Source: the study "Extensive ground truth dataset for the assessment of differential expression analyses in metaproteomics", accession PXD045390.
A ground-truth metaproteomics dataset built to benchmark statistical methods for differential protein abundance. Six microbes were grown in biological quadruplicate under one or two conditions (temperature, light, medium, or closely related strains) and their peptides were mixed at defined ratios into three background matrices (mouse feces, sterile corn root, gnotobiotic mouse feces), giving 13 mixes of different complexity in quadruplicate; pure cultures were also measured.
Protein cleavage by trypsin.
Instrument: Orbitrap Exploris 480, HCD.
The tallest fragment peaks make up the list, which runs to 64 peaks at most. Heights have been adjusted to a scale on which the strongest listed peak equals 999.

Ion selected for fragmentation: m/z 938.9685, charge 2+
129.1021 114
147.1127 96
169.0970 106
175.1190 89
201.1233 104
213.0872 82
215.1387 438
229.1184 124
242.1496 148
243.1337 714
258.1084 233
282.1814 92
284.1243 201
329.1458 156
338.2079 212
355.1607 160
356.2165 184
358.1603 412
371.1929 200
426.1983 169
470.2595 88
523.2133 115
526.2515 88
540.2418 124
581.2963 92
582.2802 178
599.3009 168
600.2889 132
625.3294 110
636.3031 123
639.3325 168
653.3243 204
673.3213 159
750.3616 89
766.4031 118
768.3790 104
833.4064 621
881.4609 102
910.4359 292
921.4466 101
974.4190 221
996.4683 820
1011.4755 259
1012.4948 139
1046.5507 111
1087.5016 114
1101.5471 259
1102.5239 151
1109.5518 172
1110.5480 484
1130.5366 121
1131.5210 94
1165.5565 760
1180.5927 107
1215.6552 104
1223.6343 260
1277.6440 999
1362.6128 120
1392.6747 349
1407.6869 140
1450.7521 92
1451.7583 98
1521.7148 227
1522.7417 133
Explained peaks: y1 +K at 147.1127, y7 at 833.4064, y8 +Y at 996.4683, y9 +I at 1109.5518, y10 +A at 1180.5927, y11 +P at 1277.6440, y11++ at 639.3325, y12 +D at 1392.6747, y13 +E at 1521.7148, b2 +EI at 243.1337, b3 +L at 356.2165, b5 +ED at 600.2889, b7 +PA at 768.3790, b8 +I at 881.4609, y1-H2O at 129.1021, b3-H2O at 338.2079, b5-H2O at 582.2802, b7-H2O at 750.3616, a2 at 215.1387, int PA at 169.0970, int EV-CO at 201.1233, int DP at 213.0872, int EV at 229.1184, int PAI at 282.1814, int DPA at 284.1243, int LED at 358.1603
Top candidate: EILEDPAIYPTEEVMK
Confidence: 0.99
Lower-ranked matches: n/a
Modifications: none; Intensity explained: 51%; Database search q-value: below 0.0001; Precursor neutral mass: 1875.922 Da; Stretches of unproven order: E1-I2, P10-M15